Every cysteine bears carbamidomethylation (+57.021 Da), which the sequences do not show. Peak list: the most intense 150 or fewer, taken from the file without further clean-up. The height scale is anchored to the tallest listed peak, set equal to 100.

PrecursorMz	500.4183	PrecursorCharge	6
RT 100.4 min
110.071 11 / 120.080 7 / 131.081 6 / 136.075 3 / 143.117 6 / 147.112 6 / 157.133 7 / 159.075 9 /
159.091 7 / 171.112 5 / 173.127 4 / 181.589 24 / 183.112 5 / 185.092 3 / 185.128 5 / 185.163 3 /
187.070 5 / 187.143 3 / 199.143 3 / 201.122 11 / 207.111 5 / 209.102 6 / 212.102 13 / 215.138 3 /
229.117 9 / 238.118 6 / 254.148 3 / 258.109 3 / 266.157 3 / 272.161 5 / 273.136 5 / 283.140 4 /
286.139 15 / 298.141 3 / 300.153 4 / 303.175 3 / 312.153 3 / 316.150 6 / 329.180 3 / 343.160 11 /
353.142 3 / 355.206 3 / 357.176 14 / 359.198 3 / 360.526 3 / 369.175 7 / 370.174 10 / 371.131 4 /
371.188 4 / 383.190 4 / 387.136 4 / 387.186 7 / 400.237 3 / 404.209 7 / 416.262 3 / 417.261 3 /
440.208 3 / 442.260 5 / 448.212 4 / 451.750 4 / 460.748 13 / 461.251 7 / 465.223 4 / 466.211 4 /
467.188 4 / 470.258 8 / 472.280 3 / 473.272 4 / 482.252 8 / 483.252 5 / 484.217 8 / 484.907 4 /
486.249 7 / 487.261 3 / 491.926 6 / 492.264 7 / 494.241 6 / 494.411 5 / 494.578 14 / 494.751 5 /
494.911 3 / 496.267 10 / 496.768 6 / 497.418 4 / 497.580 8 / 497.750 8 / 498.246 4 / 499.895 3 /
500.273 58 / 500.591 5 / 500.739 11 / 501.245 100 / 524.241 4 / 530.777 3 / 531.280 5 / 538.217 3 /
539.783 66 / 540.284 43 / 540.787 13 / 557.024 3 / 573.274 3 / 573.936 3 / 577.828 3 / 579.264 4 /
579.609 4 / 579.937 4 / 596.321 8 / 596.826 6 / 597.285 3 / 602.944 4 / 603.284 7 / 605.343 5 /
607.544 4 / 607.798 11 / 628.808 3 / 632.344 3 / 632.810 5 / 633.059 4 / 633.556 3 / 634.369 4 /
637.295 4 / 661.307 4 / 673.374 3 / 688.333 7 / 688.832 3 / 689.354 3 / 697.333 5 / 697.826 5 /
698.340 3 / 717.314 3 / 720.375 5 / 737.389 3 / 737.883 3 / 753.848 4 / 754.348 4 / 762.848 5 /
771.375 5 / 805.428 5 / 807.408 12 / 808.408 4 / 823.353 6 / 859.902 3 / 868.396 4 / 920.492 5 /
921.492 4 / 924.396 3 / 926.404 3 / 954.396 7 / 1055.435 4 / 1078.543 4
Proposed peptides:
1. VADALTN[+0.9840]AVAHVDDMPNALSALSDLHAHK 80%
2. VADALTNAVAHVDDMPN[+0.9840]ALSALSDLHAHK 5%
Protein: Hemoglobin subunit alpha (HBA1, P69905); Organism: Homo sapiens; Precursor neutral mass: 2996.466 Da
Explained peaks, assuming the first:
y10^2+	539.783
y10^2+ 13C	540.284
b3	286.139
b4	357.176
y8^2+	460.748
y10^2+ 13C2	540.787
y7	807.408
Imm-H	110.071
y9^2+	496.267
b5	470.258
y11^2+	596.321
precursor-NH3^6+	497.580
precursor-NH3^6+ 13C	497.750
internal TN[+0.9840]AV	387.186
y7^2+	404.209
y8^2+ 13C	461.251
y4	492.264
b14-H2O^2+	688.333
a2	143.117
internal LSD	316.150
y9^2+ 13C	496.768
y1	147.112
y4-NH3^2+	238.118
y14^3+	491.926
y11^2+ 13C	596.826
a5	442.260
b2	171.112
internal ALS	272.161
b15^2+	762.848
internal PNALS	483.252
y6	720.375
y5	605.343
y22^3+	771.375
b14^2+	697.333
y8	920.492
precursor-H2O^6+	497.418
internal PNA	283.140
internal ADAL	371.188
internal HVDD	467.188
y7 13C	808.408
b17^2+	868.396
y10	1078.543
internal DAL	300.153
y8 13C	921.492
y8-H2O^2+	451.750
b15-H2O^2+	753.848
b15-H2O^2+ 13C	754.348
internal ADA	258.109
y3	355.206
b14-H2O^2+ 13C	688.832
y2-H2O	266.157
y10-H2O^2+	530.777
y14^2+	737.389
internal ALS-H2O	254.148
a4	329.180
internal LSD-H2O	298.141
y5^2+	303.175
y9-H2O^2+	487.261

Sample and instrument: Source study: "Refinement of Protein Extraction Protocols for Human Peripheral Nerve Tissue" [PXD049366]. The sample was taken from Homo sapiens. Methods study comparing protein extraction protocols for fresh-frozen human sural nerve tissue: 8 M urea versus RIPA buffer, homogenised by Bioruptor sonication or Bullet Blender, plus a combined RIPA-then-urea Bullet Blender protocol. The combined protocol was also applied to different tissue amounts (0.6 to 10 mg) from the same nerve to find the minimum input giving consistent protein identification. Recorded for this sample: material: sural nerve tissue, fresh frozen; extract: RIPA buffer, Bullet Blender. Enzyme: trypsin. Acquisition: HCD on Orbitrap Eclipse.